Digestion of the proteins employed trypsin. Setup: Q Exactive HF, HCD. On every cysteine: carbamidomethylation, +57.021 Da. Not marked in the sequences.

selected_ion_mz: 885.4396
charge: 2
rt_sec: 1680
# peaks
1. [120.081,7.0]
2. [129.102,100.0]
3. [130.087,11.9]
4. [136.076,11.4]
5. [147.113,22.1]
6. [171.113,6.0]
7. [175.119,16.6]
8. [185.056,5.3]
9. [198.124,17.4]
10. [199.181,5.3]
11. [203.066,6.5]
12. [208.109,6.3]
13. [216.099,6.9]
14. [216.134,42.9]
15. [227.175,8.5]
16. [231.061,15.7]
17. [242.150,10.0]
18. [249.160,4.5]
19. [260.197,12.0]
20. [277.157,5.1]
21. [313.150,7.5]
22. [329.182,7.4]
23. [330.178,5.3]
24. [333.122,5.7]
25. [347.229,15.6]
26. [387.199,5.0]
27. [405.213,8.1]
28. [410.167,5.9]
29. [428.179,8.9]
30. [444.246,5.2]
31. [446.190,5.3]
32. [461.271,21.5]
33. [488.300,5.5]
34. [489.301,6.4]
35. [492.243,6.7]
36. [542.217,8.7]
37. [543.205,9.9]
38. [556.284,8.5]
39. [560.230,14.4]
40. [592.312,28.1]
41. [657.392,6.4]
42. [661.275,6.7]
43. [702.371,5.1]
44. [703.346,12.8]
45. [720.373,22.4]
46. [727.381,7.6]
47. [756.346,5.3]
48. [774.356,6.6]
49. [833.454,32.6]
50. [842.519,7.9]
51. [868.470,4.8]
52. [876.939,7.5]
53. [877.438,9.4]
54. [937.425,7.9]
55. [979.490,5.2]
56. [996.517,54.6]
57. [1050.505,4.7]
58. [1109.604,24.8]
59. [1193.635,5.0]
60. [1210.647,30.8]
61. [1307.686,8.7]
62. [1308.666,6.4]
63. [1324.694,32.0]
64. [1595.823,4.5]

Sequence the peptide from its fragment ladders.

The precursor's neutral mass is 1768.865 Da, given m/z 885.4396 and charge 2+.

y ladder, read from the C-terminal end, beginning with water plus a proton (19.018):
y1 147.113: +128.095 = K
y2 260.197: +113.084 = L/I
y3 347.229: +87.032 = S
y4 461.271: +114.042 = N
y5 592.312: +131.041 = M
y6 720.373: +128.061 = Q
y7 833.454: +113.081 = L/I
y8 996.517: +163.063 = Y
y9 1109.604: +113.087 = L/I
y10 1210.647: +101.043 = T
y11 1324.694: +114.047 = N
What is left from the last y ion to MH+: 445.18 = residues left unassigned

The b ladder begins at 1.007 (a proton) and is read from the N-terminus:
b2 231.061: +230.054 = a gap consistent with D + D
b4 446.190: +215.129 = maybe K + S; order not shown
b5 560.230: +114.040 = N
b6 661.275: +101.045 = T
b7 774.356: +113.081 = L/I
b8 937.425: +163.069 = Y
b9 1050.505: +113.080 = L/I

What the steps support is {230.054}{215.129}NTLYLQMNSLK; they leave the rest open. Any L could be I.

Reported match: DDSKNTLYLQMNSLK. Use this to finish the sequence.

230.054 = DD (calculated 230.054)
215.129 = SK (calculated 215.127)
Peptide mass: 1768.867 Da (calculated).

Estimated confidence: secure
Labelled peaks:
mz,ion
129.102,y1-H2O
130.087,y1-NH3
136.076,Y immonium
147.113,y1
198.124,int SK-H2O
203.066,a2
216.099,int NT
216.134,int SK
231.061,b2
242.150,int LQ
249.160,int LY-CO
260.197,y2
277.157,int LY
329.182,int NTL
330.178,int SKN
333.122,int MNS
347.229,y3
405.213,int YLQ
428.179,b4-H2O
444.246,y4-NH3
446.190,b4
461.271,y4
492.243,int NTLY
542.217,b5-H2O
543.205,b5-NH3
560.230,b5
592.312,y5
661.275,b6
703.346,y6-NH3
720.373,y6
756.346,b7-H2O
774.356,b7
833.454,y7
937.425,b8
979.490,y8-NH3
996.517,y8
1050.505,b9
1109.604,y9
1193.635,y10-NH3
1210.647,y10
1324.694,y11